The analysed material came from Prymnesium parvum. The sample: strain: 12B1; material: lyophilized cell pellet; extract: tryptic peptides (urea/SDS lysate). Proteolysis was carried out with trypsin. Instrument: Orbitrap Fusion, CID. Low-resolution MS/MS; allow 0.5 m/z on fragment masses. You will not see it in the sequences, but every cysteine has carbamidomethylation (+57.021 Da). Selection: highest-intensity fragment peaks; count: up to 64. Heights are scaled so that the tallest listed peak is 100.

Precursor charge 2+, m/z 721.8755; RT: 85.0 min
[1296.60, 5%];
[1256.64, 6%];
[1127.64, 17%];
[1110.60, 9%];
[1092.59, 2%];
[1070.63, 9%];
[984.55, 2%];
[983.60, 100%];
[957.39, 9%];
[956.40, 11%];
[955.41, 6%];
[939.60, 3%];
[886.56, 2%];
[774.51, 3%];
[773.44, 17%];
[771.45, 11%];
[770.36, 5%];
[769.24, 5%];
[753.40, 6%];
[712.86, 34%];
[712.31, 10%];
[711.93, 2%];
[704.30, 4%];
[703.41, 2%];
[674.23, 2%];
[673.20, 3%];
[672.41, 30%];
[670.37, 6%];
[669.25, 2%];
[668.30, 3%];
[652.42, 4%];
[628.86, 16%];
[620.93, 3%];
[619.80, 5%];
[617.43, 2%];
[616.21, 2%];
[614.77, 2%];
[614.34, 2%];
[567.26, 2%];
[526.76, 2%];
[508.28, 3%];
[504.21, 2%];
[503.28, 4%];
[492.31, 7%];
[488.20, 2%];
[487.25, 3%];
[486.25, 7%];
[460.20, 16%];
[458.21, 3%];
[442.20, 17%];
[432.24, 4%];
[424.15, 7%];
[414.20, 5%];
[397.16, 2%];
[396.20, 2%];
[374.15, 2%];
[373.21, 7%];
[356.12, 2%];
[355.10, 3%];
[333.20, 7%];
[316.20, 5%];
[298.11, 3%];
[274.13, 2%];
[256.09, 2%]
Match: SVEGSPITPEIWK [very strong]
Mods: none
Elemental formula: C66H103N15O21
Precursor error: -6.1 ppm
Explained intensity: 71%
Backbone bonds with an ion: 8 of 12
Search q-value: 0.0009
Source protein: Uncharacterized protein (AB1Y20_016722, A0AB34IBW7)
Peptide ends: one end was not made by the enzyme
Residues the ladder does not order: S1-V2, P6-I7, P9-I11
Marked peaks:
b3-H2O	298.11
y2	333.20
b4-H2O	355.10
b4	373.21
a5	432.24
b5-H2O	442.20
b5	460.20
y8(2+)	492.31
y11(2+)	628.86
b7-H2O	652.42
b7	670.37
y5	672.41
precursor-H2O(2+)	712.86
b8-H2O	753.40
b8	771.45
y6	773.44
y6 iso1	774.51
y8	983.60
y8 iso1	984.55
y9	1070.63
b11-H2O	1092.59
b11	1110.60
y10	1127.64
y11	1256.64
b12	1296.60